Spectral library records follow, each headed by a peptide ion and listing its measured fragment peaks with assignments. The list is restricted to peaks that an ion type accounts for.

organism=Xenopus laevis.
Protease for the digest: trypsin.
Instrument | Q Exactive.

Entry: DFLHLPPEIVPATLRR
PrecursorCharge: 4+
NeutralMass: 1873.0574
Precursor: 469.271
masses: [141.10,158.09,169.10,175.12,195.11,199.11,211.14,215.14,223.15,227.10,235.11,243.13,251.15,270.14,324.16,340.18,357.22,364.23,371.24,398.22,406.76,437.24,439.26,463.30,485.25,513.25,518.81,527.82,539.33,576.35,598.34,599.36,624.88,626.33,696.41,713.44,723.38]
heights: [9,5,9,71,6,11,10,24,21,60,60,7,64,6,9,37,100,31,7,7,19,11,4,24,7,53,7,7,30,32,20,23,8,56,19,41,19]
ion: ["internal PA-CO","y1-NH3","internal PA","y1","internal PP","internal PE-CO","internal LP","internal TL","internal LH-CO","internal PE","a2","internal EI","internal LH","internal PAT","internal PPE","internal PEI","y6^2","internal LHL","internal TLR","internal FLH","y7^2","internal LPPE","internal PEIV","y8^2","a4","b4","y9-H2O^2","y9^2","internal PATLR","y10^2","a5","y5-NH3","y11^2","b5","y6-NH3","y6","b6"]
ID confidence: 0.99

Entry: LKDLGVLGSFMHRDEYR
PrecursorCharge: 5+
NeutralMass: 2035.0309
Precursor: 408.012
masses: [157.11,158.09,175.12,242.19,286.14,321.15,338.18,357.22,414.24,438.21,467.22,503.73,504.23,527.32,640.28,649.29]
heights: [6,8,100,7,13,10,97,7,8,8,28,8,8,11,14,14]
ion: ["y1-H2O","y1-NH3","y1","b2","internal DLG","y2-NH3","y2","b3","internal KDLG","y6^2","y3","y7^2","y7^2 M+1","b5","y10-H2O^2","y10^2"]
ID confidence: 0.99